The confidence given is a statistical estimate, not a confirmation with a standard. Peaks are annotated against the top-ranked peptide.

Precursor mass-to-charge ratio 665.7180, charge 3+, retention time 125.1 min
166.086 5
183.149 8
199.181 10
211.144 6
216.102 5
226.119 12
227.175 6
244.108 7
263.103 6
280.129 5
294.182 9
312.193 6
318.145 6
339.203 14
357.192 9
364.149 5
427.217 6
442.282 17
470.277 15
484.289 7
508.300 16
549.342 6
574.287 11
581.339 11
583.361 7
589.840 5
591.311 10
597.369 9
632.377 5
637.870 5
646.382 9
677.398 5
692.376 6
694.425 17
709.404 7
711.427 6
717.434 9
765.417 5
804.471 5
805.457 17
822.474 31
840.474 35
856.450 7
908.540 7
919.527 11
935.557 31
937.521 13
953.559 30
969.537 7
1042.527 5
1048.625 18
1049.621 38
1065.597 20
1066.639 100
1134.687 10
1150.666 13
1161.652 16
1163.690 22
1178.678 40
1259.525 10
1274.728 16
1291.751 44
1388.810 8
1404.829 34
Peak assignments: {"b9": 1066.639, "b11": 1291.751, "b9-NH3": 1049.621, "b12": 1404.829, "b8": 953.559, "b10": 1163.690, "b9-H2O": 1048.625, "a4": 442.282, "b11-NH3": 1274.728, "b4": 470.277, "internal-LPQ": 339.203, "internal-PQ": 226.119, "y5-NH3": 574.287, "y5": 591.311, "a2": 199.181, "internal-LGW": 357.192, "b11²⁺": 646.382, "internal-PIT-H2O": 294.182, "internal-LP-CO": 183.149, "b5": 583.361, "internal-IQNK": 484.289, "internal-GW": 244.108, "internal-LP": 211.144, "b6": 711.427, "internal-PQLPI": 549.342, "y2-NH3": 263.103, "internal-PIT": 312.193, "b2": 227.175, "y2": 280.129, "b11-NH3²⁺": 637.870, "y1": 166.086, "y3-NH3": 364.149}
Best hit: LLGWIQNKLPQLPITNF (confidence 0.99)
Mods: none
Calculated monoisotopic mass: 1994.1353 Da
Mass error: -1.6 ppm
Intensity explained: 56%
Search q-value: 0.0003
Species: Mus musculus
Measured neutral mass: 1994.132 Da
Specificity: one end was not made by the enzyme
Residues the ladder does not order: G3-W4, N7-K8, P13-T15

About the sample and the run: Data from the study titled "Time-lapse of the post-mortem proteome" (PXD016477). Taxonomy: Mus musculus. Conditions of this sample: strain: CBB6F1; material: mandible (dentary); genotype: wild type; treatment: post-mortem at 21 °C; time: 24 h post-mortem. Peptides were produced with trypsin as the protease. Acquisition instrument: Q Exactive.